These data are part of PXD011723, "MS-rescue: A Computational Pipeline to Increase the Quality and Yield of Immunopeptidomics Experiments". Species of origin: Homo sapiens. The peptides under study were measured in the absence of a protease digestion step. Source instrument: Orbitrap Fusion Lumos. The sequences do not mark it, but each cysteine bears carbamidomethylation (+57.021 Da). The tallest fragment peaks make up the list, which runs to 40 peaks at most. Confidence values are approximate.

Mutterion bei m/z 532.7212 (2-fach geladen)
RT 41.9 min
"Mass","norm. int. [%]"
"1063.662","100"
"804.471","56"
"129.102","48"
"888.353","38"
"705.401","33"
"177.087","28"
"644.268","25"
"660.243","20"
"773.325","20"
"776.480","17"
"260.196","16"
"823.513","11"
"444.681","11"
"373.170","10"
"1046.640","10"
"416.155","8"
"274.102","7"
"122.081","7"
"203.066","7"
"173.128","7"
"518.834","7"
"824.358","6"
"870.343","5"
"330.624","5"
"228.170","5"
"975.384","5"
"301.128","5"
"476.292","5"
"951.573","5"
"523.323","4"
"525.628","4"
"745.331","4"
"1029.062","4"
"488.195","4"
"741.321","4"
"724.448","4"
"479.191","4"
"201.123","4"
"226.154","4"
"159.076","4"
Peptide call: M[Oxidation]PHYDIDSA, confident, 99%
Modified residues: oxidation on M1
Molecular formula: C45H65N11O17S
Monoisotopic mass: 1063.4281 Da
Matched intensity: 30%
Source protein: Protein regulator of cytokinesis 1 (PRC1, O43663)
Position in protein: 137-145
Taxon: Homo sapiens
Measured neutral mass: 1063.428 Da
Order not fixed by the main ion series: M1-D5
Identified fragments: 177.087: y2, 660.243: b5, 330.624: b5++, 773.325: b6, 888.353: b7, 444.681: b7++, 975.384: b8, 488.195: b8++, 159.076: y2-H2O, 274.102: y3-H2O, 824.358: b7-CH4SO, 870.343: b7-H2O, 479.191: b8-H2O++, 745.331: a6, 416.155: internal HYD, 741.321: internal PHYDID